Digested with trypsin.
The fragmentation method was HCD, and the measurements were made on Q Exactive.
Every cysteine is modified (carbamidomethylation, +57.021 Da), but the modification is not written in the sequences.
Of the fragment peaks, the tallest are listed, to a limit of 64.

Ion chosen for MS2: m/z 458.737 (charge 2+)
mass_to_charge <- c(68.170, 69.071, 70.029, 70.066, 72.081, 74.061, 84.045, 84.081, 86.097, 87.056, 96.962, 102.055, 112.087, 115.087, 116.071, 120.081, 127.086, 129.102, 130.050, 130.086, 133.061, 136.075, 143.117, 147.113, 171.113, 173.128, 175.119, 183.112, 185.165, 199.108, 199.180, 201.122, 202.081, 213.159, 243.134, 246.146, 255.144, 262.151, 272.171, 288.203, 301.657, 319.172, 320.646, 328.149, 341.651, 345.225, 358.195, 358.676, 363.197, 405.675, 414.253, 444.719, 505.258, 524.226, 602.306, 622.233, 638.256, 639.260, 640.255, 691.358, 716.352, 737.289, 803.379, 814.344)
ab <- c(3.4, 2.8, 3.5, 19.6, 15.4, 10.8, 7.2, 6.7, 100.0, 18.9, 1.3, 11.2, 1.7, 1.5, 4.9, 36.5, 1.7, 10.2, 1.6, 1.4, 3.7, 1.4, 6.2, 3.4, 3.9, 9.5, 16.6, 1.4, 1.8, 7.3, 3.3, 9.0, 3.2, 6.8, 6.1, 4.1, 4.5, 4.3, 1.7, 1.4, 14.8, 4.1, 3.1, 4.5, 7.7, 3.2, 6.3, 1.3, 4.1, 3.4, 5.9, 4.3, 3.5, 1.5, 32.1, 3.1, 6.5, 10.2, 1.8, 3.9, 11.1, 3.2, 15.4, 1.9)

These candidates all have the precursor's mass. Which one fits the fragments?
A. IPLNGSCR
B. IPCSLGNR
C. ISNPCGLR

C fits best. Per candidate, the matched b and y ions number 2 for A, 2 for B and 10 for C.

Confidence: firm
Peak assignments: {"175.12": "y1 +R", "288.20": "y2 +L", "345.23": "y3 +G", "505.26": "y4 +C", "602.31": "y5 +P", "301.66": "y5++", "716.35": "y6 +N", "358.68": "y6++", "803.38": "y7 +S", "201.12": "b2 +IS", "183.11": "b2-H2O", "173.13": "a2", "143.12": "GL-CO internal", "171.11": "GL internal", "202.08": "SN internal", "70.07": "imm. P", "86.10": "imm. L/I", "87.06": "imm. N", "112.09": "imm. R-NH3"}